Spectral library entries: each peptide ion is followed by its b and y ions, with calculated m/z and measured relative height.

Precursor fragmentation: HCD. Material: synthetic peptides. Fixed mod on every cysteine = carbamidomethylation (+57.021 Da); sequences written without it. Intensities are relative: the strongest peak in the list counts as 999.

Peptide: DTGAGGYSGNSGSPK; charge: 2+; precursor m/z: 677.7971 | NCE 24
147.1128 43 y1
217.0819 157 b2
244.1656 276 y2
274.1034 346 b3
331.1976 59 y3
345.1405 460 b4
388.2191 52 y4
402.1619 209 b5
459.1834 145 b6
475.2511 56 y5
505.7305 71 y11^2+
541.2491 98 y12^2+
569.7598 446 y13^2+
589.2940 44 y6
620.2836 100 y14^2+
622.2467 180 b7
646.3155 260 y7
709.2787 67 b8
733.3475 669 y8
896.4108 263 y9
953.4323 365 y10
1010.4537 999 y11
1081.4908 107 y12
1111.4287 65 b13
1138.5123 147 y13

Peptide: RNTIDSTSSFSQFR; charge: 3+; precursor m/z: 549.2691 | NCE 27
175.1190 45 y1
225.6266 2 y3^2+
243.1452 39 b4^2+
269.1426 16 y4^2+
271.1513 18 b2
300.6586 39 b5^2+
322.1874 98 y2
342.6768 86 y5^2+
344.1747 27 b6^2+
372.1990 119 b3
386.1928 78 y6^2+
394.6985 31 b7^2+
429.7089 88 y7^2+
438.2145 4 b8^2+
450.2459 134 y3
480.2327 16 y8^2+
481.7305 7 b9^2+
485.2831 137 b4
523.7487 15 y9^2+
537.2780 999 y4
555.2647 5 b10^2+
581.2622 6 y10^2+
598.7808 11 b11^2+
600.3100 308 b5
684.3464 528 y5
687.3420 206 b6
736.3442 4 b13^2+
745.3495 8 y13^2+
771.3784 433 y6
788.3897 175 b7
858.4105 325 y7
875.4218 77 b8
959.4581 23 y8
962.4537 90 b9
1046.4901 12 y9
1109.5222 8 b10
1161.5171 14 y10
1196.5542 2 b11

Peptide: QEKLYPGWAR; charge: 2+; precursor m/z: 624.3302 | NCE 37
175.1190 186 y1
246.1561 29 y2
258.1085 41 b2
293.6584 22 y5^2+
386.2034 13 b3
432.2354 26 y3
489.2568 67 y4
495.7796 18 y8^2+
499.2875 37 b4
586.3096 999 y5
662.3508 14 b5
749.3729 581 y6
816.4250 8 b7
862.4570 424 y7
990.5519 275 y8
1073.5415 6 b9
1119.5946 29 y9

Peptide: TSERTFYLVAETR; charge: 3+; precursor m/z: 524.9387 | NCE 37
175.1190 330 y1
189.0870 38 b2
276.1666 682 y2
288.1610 25 y5^2+
361.6770 17 b6^2+
405.2092 226 y3
426.2347 12 y7^2+
443.2087 27 b7^2+
474.2307 86 b4
476.2463 999 y4
575.3148 845 y5
628.3433 29 y10^2+
688.3988 272 y6
692.8646 50 y11^2+
722.3468 346 b6
736.3806 82 y12^2+
851.4622 62 y7
885.4101 558 b7
998.4942 241 b8

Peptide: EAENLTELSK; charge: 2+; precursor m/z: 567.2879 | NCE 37
147.1128 283 y1
201.0870 300 b2
234.1448 954 y2
330.1296 34 b3
345.7053 5 y6^2+
347.2289 661 y3
444.1725 6 b4
467.2480 5 y8^2+
476.2715 437 y4
557.2566 5 b5
577.3192 999 y5
690.4033 376 y6
804.4462 330 y7
933.4888 168 y8
1004.5259 46 y9

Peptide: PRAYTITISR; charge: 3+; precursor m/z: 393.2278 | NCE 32
175.1190 363 y1
238.6450 11 y4^2+
244.6344 18 b4^2+
254.1611 104 b2
262.1510 326 y2
295.1583 27 b5^2+
325.1983 66 b3
375.2350 339 y3
402.2242 11 b7^2+
476.2827 999 y4
488.2616 190 b4
540.8116 105 y9^2+
589.3093 427 b5
690.4145 13 y6
702.3933 75 b6
803.4410 12 b7

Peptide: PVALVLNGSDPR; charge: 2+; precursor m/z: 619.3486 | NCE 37
175.1190 90 y1
197.1284 146 b2
268.1656 291 b3
272.1717 999 y2
381.2496 137 b4
480.3181 40 b5
531.2521 11 y5
593.4021 7 b6
645.2951 34 y6
758.3792 89 y7
857.4476 74 y8
970.5316 38 y9
1041.5687 93 y10
1140.6372 22 y11

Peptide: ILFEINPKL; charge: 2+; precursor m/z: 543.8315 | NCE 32
132.1019 17 y1
227.1754 326 b2
260.1969 81 y2
357.2496 531 y3
374.2438 16 b3
430.7475 24 y7^2+
471.2926 181 y4
503.2864 32 b4
584.3766 206 y5
713.4192 219 y6
860.4876 999 y7
973.5717 245 y8

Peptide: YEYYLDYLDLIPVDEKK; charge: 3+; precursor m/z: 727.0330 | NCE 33
147.1128 93 y1
275.2078 74 y2
293.1132 390 b2
358.2029 173 y6^2+
404.2504 73 y3
414.7449 11 y7^2+
456.1765 127 b3
471.2870 55 y8^2+
519.2773 98 y4
618.3457 62 y5
619.2399 38 b4
715.3985 999 y6
724.3876 25 y12^2+
732.3239 27 b5
780.9296 34 y13^2+
828.4825 134 y7
847.3509 95 b6
862.4613 36 y14^2+
941.5666 64 y8
943.9929 28 y15^2+
1008.5142 15 y16^2+
1010.4142 42 b7
1056.5935 157 y9
1169.6776 59 y10
1238.5251 61 b9
1332.7410 33 y11
1447.7679 44 y12
1560.8519 13 y13

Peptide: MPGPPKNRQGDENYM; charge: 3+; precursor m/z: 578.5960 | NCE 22
150.0583 462 y1
229.1005 34 b2
286.1220 12 b3
313.1216 150 y2
589.7904 43 b11^2+
654.3117 35 b12^2+
711.3331 997 b13^2+
724.8330 36 y12^2+
753.3437 165 y13^2+
792.8648 999 b14^2+
801.8701 436 y14^2+